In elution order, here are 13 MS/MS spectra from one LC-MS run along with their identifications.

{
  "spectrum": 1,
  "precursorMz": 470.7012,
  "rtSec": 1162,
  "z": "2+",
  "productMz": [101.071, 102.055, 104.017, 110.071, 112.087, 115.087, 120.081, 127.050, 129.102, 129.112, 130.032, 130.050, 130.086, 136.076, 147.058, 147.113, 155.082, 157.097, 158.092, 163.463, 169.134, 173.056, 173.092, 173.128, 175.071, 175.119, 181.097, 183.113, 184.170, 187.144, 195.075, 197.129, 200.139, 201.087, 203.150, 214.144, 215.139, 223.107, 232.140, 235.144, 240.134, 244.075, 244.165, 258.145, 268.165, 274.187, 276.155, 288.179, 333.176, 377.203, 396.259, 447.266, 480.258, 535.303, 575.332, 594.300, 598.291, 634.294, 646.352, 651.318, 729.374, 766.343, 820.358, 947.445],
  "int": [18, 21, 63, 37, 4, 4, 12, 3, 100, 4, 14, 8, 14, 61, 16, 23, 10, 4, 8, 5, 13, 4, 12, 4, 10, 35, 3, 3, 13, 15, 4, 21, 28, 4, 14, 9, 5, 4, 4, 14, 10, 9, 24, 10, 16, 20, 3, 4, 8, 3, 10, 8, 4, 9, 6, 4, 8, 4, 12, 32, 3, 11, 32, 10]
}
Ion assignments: 175.119: y1 +R, 232.140: y2 +G, 480.258: y4 +TF, 594.300: y5 +N, 651.318: y6 +G, 766.343: y7 +D, 158.092: y1-NH3, 634.294: y6-NH3, 147.058: a1, 112.087: R-NH3 immonium, 120.081: F immonium, 129.112: R immonium
Possible sequences:
  C[+71.0371]DGNTFGR, 0.90

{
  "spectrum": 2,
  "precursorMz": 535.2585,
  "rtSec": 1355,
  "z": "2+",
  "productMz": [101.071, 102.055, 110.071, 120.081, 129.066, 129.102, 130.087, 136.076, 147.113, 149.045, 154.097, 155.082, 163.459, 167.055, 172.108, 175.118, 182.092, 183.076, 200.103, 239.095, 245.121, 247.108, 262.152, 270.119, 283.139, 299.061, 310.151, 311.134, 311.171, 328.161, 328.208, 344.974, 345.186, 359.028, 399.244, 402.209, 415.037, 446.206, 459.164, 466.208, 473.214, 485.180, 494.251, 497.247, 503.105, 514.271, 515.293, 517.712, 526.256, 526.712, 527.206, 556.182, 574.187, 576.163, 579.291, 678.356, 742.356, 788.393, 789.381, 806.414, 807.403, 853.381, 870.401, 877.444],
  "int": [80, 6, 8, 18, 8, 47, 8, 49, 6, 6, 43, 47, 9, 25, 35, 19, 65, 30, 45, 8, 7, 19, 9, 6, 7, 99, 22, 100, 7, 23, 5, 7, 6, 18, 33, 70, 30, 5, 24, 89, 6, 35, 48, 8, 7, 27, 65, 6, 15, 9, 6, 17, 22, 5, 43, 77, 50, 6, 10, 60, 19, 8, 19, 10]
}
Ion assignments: 175.118: y1 +R, 262.152: y2 +S, 466.208: y4 +GM(+15.99), 579.291: y5 +L, 742.356: y6 +Y, 200.103: b2 +QA, 328.161: b3 +Q, 245.121: y2-NH3, 345.186: y3-CH4SO, 402.209: y4-CH4SO, 515.293: y5-CH4SO, 678.356: y6-CH4SO, 806.414: y7-CH4SO, 853.381: y7-NH3, 182.092: b2-H2O, 183.076: b2-NH3, 310.151: b3-H2O, 311.134: b3-NH3, 473.214: b4-H2O, 101.071: a1, 172.108: a2, 526.256: parent-H2O++, 136.076: Y immonium
Possible sequences:
  QAQYLGM(+15.99)SR, 0.99
Monoisotopic mass: 1068.5022 Da

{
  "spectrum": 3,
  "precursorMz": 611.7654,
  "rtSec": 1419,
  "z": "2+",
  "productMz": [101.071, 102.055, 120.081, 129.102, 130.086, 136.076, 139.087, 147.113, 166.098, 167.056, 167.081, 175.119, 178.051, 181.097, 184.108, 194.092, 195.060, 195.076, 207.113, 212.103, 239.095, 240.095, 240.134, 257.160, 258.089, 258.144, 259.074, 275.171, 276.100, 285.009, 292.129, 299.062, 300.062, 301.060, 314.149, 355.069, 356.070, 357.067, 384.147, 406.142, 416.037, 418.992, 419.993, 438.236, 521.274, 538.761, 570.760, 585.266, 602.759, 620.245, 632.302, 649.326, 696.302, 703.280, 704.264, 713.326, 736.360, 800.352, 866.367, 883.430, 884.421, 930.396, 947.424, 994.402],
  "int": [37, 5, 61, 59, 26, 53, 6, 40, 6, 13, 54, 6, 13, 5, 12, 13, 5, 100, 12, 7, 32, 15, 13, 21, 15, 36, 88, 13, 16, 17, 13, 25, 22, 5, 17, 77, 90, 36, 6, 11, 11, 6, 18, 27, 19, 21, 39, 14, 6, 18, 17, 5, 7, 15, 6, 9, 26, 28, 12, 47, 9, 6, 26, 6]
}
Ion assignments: 147.113: y1 +K, 275.171: y2 +Q, 438.236: y3 +Y, 585.266: y4 +M(+15.99), 713.326: y5 +Q, 800.352: y6 +S, 947.424: y7 +F, 276.100: b2 +QM(+15.99), 129.102: y1-H2O, 130.086: y1-NH3, 257.160: y2-H2O, 258.144: y2-NH3, 521.274: y4-CH4SO, 649.326: y5-CH4SO, 696.302: y5-NH3, 736.360: y6-CH4SO, 883.430: y7-CH4SO, 930.396: y7-NH3, 212.103: b2-CH4SO, 258.089: b2-H2O, 259.074: b2-NH3, 406.142: b3-NH3, 620.245: b5-H2O, 101.071: a1, 602.759: parent-H2O++, 120.081: F immonium, 136.076: Y immonium
Possible sequences:
  QM(+15.99)FSQM(+15.99)YQK, 0.99
Monoisotopic mass: 1221.5158 Da
Taxon: Sus scrofa

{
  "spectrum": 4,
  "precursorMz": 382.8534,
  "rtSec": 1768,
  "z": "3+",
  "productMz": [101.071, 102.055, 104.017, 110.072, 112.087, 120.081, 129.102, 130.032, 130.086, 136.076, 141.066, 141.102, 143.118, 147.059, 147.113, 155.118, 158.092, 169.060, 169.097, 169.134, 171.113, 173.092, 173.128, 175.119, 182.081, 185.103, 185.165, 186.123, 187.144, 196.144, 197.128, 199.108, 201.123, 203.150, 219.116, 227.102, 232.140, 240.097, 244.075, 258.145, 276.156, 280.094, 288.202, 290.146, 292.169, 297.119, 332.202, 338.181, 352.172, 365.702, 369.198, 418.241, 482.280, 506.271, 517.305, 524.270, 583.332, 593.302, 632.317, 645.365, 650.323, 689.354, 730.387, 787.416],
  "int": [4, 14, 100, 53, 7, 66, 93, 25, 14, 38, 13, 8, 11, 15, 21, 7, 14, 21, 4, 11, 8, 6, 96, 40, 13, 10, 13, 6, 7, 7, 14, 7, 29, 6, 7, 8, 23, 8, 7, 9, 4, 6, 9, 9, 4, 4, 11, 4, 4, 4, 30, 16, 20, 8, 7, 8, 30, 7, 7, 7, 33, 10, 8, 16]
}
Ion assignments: 175.119: y1 +R, 232.140: y2 +G, 369.198: y3 +H, 185.103: y3++, 482.280: y4 +L, 583.332: y5 +T, 292.169: y5++, 730.387: y6 +F, 365.702: y6++, 787.416: y7 +G, 158.092: y1-NH3, 352.172: y3-NH3, 147.059: a1, 110.072: H immonium, 112.087: R-NH3 immonium, 120.081: F immonium
Possible sequences:
  C[+71.0371]NAGFTLHGR, 0.90

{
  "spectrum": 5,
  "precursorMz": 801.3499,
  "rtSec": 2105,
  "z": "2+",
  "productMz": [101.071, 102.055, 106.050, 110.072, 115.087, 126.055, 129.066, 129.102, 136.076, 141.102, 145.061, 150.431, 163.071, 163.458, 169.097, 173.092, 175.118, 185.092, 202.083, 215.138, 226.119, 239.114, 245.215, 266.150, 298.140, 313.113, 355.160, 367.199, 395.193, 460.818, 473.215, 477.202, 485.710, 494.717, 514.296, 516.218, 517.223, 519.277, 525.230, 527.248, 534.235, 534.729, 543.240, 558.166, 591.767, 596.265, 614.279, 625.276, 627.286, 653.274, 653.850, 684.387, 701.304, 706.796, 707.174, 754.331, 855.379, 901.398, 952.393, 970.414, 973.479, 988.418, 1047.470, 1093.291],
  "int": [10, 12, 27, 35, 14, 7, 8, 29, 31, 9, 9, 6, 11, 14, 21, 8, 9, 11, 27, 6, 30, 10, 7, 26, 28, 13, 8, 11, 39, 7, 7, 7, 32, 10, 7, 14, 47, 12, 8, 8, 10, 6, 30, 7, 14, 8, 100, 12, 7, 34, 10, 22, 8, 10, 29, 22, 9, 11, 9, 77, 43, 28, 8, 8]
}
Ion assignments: 106.050: y1 +S, 163.071: y2 +G, 517.223: y6, 614.279: y7 +P, 701.304: y8 +S, 516.218: b4, 653.274: b5 +H, 754.331: b6 +T, 901.398: b7 +F, 988.418: b8 +S, 494.717: b8++, 543.240: b9++ +P, 591.767: b10++ +P, 627.286: b11++ +A, 145.061: y2-H2O, 202.083: y3-H2O, 596.265: y7-H2O, 970.414: b8-H2O, 485.710: b8-H2O++, 534.235: b9-H2O++, 534.729: b9-NH3++, 141.102: int PA-CO, 169.097: int PA, 185.092: int SP, 239.114: int TH, 266.150: int PPA, 298.140: int PAE, 355.160: int PAEG, 395.193: int PPAE, 473.215: int HTFS, 102.055: E immonium, 110.072: H immonium, 136.076: Y immonium
Possible sequences:
  YNTHHTFSPPAEGGS, 0.99
Monoisotopic mass: 1600.6906 Da

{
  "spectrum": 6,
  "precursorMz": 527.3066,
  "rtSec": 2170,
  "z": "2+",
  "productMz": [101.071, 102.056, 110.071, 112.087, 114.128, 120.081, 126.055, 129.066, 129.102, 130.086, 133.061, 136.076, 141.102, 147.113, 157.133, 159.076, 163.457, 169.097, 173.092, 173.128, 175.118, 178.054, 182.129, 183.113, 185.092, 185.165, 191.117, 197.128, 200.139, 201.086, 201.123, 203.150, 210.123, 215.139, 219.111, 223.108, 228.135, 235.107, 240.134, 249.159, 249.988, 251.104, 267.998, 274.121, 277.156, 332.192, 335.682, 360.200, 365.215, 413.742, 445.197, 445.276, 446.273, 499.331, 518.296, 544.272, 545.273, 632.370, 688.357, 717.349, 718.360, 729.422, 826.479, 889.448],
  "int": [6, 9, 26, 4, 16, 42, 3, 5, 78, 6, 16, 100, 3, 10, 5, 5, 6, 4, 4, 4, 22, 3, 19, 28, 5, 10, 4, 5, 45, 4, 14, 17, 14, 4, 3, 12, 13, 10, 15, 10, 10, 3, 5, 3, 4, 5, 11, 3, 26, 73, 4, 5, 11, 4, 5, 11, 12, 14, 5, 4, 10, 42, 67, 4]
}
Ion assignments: 175.118: y1 +R, 446.273: y4 +SIA, 632.370: y6 +SV, 729.422: y7 +P, 365.215: y7++, 826.479: y8 +P, 413.742: y8++, 228.135: b2 +QV, 210.123: b2-H2O, 101.071: a1, 200.139: a2, 518.296: parent-H2O++, 112.087: R-NH3 immonium
Possible sequences:
  QVPPSVSIAR, 0.95
Monoisotopic mass: 1052.5978 Da

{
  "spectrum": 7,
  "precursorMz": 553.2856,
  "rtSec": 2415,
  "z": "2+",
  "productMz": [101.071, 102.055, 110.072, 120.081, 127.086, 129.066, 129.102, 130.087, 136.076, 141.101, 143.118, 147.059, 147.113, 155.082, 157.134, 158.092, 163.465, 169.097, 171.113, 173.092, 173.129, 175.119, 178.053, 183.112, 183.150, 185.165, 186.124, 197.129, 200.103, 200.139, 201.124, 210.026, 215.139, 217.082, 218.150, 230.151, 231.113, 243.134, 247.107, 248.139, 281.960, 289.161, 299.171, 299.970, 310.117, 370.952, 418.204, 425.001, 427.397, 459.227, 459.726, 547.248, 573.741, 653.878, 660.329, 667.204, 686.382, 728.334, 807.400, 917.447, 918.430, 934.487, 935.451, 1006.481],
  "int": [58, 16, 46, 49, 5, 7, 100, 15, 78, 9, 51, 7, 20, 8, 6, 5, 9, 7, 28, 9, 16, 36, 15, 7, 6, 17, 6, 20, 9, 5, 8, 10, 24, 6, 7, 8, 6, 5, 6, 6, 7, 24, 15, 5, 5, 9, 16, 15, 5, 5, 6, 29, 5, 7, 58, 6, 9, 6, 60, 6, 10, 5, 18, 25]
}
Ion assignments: 175.119: y1 +R, 289.161: y2 +N, 418.204: y3 +E, 547.248: y4 +E, 660.329: y5 +L, 807.400: y6 +F, 935.451: y7 +Q, 1006.481: y8 +A, 171.113: b2 +VA, 299.171: b3 +Q, 158.092: y1-NH3, 917.447: y7-H2O, 918.430: y7-NH3, 459.227: y7-H2O++, 143.118: a2, 101.071: Q immonium, 102.055: E immonium, 120.081: F immonium, 459.726: y7-H2O++ iso1
Possible sequences:
  VAQFLEENR, 0.99
Monoisotopic mass: 1104.5564 Da

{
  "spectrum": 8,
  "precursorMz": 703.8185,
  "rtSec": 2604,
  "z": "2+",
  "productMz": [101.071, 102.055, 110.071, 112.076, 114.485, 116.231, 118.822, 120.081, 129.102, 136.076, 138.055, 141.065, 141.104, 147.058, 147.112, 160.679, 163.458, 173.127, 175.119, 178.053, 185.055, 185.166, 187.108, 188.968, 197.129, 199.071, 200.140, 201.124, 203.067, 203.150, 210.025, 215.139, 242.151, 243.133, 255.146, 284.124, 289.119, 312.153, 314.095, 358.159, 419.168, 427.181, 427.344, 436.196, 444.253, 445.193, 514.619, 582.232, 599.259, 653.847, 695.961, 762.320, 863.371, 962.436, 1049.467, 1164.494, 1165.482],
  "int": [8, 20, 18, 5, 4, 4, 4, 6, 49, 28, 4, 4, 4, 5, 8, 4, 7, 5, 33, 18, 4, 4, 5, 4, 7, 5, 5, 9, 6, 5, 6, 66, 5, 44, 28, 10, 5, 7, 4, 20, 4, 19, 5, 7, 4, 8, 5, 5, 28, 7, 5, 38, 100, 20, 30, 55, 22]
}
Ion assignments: 175.119: y1 +R, 436.196: y3 +C[+71.0371]S, 599.259: y4 +Y, 762.320: y5 +Y, 863.371: y6 +T, 962.436: y7 +V, 1049.467: y8 +S, 1164.494: y9 +D, 243.133: b2 +LE, 358.159: b3 +D, 445.193: b4 +S, 419.168: y3-NH3, 582.232: y4-NH3, 427.181: b4-H2O, 215.139: a2, 173.127: int VT-CO, 185.055: int DS-H2O, 187.108: int SV, 201.124: int VT, 203.067: int DS, 102.055: E immonium, 136.076: Y immonium
Possible sequences:
  LEDSVTYYC[+71.0371]SR, 0.90

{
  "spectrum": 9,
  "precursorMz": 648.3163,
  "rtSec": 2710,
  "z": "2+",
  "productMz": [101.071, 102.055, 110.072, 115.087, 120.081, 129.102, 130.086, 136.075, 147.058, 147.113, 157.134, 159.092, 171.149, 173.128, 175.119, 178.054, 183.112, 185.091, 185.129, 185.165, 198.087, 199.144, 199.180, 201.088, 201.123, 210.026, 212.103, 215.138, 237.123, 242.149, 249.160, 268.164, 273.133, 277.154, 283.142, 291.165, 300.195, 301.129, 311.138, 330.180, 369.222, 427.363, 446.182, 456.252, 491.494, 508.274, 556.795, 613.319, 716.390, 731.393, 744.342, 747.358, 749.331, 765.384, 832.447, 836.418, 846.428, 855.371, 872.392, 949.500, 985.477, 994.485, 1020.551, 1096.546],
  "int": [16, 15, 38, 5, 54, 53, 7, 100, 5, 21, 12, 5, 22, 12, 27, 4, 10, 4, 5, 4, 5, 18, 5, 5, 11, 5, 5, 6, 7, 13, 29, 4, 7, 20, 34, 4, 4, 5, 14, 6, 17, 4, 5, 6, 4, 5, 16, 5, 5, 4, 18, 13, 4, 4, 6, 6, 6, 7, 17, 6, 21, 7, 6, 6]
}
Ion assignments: 175.119: y1 +R, 369.222: y3 +PP, 456.252: y4 +S, 744.342: y6 +NC[+71.0371], 872.392: y7 +Q, 985.477: y8 +L, 311.138: b2 +FY, 855.371: y7-NH3, 283.142: a2, 101.071: Q immonium, 120.081: F immonium, 136.075: Y immonium
Possible sequences:
  FYLQNC[+71.0371]SPPR, 0.90

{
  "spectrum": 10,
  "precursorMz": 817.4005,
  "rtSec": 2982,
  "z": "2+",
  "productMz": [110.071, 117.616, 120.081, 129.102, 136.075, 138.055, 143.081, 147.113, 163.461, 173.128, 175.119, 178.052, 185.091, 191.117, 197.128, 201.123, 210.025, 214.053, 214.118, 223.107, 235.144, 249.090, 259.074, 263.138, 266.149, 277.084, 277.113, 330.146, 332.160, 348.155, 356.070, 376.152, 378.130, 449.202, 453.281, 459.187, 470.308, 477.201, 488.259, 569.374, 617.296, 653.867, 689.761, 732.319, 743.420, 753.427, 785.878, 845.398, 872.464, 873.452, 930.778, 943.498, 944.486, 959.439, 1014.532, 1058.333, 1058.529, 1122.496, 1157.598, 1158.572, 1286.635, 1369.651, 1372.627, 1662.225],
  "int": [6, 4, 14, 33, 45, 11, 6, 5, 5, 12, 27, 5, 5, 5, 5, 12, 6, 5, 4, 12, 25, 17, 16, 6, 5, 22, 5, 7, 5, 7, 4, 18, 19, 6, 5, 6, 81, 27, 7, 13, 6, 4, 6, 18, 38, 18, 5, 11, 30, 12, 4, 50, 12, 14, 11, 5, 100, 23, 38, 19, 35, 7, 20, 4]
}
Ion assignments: 175.119: y1 +R, 470.308: y4 +PVV, 569.374: y5 +V, 743.420: y6 +C[+71.0371], 872.464: y7 +E, 943.498: y8 +A, 1058.529: y9 +D, 1157.598: y10 +V, 1286.635: y11 +E, 201.123: b2 +VT, 348.155: b3 +M[+15.9949], 477.201: b4 +E, 453.281: y4-NH3, 330.146: b3-H2O, 459.187: b4-H2O, 173.128: a2, 197.128: int VP, 249.090: int TM[+15.9949], 259.074: int M[+15.9949]E-H2O, 277.084: int M[+15.9949]E, 376.152: int M[+15.9949]EV, 378.130: int TM[+15.9949]E
Possible sequences:
  VTM[+15.9949]EVDAEC[+71.0371]VPVVR, 0.90

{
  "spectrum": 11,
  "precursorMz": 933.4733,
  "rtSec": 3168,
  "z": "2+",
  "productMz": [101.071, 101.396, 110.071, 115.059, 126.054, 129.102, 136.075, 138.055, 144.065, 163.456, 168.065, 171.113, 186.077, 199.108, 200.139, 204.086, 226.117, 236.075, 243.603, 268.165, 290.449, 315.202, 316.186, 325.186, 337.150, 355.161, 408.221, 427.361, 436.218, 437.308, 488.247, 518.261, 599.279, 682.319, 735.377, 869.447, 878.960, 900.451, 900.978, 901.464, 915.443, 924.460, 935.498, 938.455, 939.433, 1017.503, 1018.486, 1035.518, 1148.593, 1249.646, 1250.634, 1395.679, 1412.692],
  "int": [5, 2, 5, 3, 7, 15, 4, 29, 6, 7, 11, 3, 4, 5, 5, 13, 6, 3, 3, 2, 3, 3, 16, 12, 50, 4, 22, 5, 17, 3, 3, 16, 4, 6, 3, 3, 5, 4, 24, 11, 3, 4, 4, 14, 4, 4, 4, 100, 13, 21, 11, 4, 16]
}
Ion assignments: 938.455: y8, 1035.518: y9 +P, 518.261: y9++, 1148.593: y10 +L, 1249.646: y11 +T, 1412.692: y12 +Y, 355.161: b3 +EPQ, 1017.503: y9-H2O, 1018.486: y9-NH3, 1395.679: y12-NH3, 337.150: b3-H2O, 436.218: b4-H2O, 599.279: b5-H2O, 199.108: a2, 924.460: parent-H2O++, 226.117: int PQ, 325.186: int PQV, 488.247: int PQVY, 101.071: Q immonium, 110.071: H immonium, 136.075: Y immonium
Possible sequences:
  EPQVYTLPPHAEELSR, 0.90
Monoisotopic mass: 1864.9319 Da

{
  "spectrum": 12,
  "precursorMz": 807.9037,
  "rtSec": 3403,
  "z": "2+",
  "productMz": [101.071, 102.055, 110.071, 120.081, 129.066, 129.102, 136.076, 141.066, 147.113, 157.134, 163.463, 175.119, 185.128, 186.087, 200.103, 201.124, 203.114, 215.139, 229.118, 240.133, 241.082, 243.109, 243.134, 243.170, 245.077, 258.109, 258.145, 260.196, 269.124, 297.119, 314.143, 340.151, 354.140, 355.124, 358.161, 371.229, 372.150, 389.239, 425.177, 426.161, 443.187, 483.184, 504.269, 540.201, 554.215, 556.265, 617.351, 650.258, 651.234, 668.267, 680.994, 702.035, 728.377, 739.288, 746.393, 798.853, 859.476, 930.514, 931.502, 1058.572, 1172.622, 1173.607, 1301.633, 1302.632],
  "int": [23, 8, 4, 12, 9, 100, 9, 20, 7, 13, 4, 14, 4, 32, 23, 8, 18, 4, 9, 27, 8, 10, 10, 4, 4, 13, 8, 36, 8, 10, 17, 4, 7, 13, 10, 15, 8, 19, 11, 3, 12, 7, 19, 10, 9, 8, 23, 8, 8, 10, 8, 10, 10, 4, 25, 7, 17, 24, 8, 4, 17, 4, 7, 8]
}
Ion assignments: 260.196: y2 +KL, 389.239: y3 +E, 504.269: y4 +D, 617.351: y5 +L, 746.393: y6 +E, 859.476: y7 +L, 930.514: y8 +A, 1058.572: y9 +Q, 1172.622: y10 +N, 186.087: b3 +GGA, 314.143: b4 +Q, 443.187: b5 +E, 243.170: y2-NH3, 371.229: y3-H2O, 728.377: y6-H2O, 297.119: b4-NH3, 425.177: b5-H2O, 426.161: b5-NH3, 540.201: b6-NH3, 668.267: b7-NH3, 340.151: int ELD-H2O, 354.140: int QEN-H2O, 358.161: int ELD, 372.150: int QEN, 101.071: Q immonium, 102.055: E immonium
Possible sequences:
  GGAQENQALELDEKL, 0.99
Monoisotopic mass: 1613.7897 Da

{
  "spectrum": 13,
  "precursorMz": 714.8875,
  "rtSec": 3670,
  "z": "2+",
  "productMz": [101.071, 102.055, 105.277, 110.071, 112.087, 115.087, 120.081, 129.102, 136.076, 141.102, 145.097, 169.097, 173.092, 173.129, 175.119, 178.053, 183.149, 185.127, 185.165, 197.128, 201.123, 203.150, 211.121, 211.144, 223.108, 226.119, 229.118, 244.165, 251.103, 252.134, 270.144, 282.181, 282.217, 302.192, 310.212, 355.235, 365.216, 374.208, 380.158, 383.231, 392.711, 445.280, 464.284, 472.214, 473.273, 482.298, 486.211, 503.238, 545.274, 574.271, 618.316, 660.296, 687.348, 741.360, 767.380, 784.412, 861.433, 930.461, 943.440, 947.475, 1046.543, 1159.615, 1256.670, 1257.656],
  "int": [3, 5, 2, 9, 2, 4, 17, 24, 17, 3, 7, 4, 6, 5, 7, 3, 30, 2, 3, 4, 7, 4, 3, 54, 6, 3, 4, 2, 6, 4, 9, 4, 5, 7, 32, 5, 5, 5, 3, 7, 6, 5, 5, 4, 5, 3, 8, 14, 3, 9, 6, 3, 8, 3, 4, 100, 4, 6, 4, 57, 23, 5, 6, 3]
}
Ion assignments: 175.119: y1 +R, 503.238: y4 +PC[+71.0371]G, 574.271: y5 +A, 687.348: y6 +L, 784.412: y7 +P, 392.711: y7++, 947.475: y8 +Y, 1046.543: y9 +V, 1159.615: y10 +L, 1256.670: y11 +P, 173.092: b2 +TA, 270.144: b3 +P, 383.231: b4 +L, 482.298: b5 +V, 486.211: y4-NH3, 767.380: y7-NH3, 930.461: y8-NH3, 252.134: b3-H2O, 365.216: b4-H2O, 464.284: b5-H2O, 145.097: a2, 355.235: a4, 141.102: int AP-CO, 169.097: int AP, 183.149: int PL-CO, 185.127: int LA, 211.144: int PL, 282.181: int APL, 310.212: int PLV, 374.208: int YPL, 473.273: int PLVY, 112.087: R-NH3 immonium, 136.076: Y immonium
Possible sequences:
  TAPLVYPLAPC[+71.0371]GR, 0.90
Taxon: Sus scrofa

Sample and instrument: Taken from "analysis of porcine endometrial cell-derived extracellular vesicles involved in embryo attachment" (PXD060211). The biological source of the sample is Sus scrofa domesticus. The study asks how hormone treatment of primary porcine endometrial cells changes the protein cargo of their secreted extracellular vesicles and their effect on embryo attachment. Vesicles from untreated cells and from cells treated with diestrus-like estradiol plus progesterone were compared by proteomics, with three biological replicates per group. Recorded for this sample: strain: primary endometrial cells; material: extracellular vesicles from cell culture medium; medium: DMEM without fetal bovine serum. Proteins were subjected to digestion with trypsin. Data acquired on Q Exactive.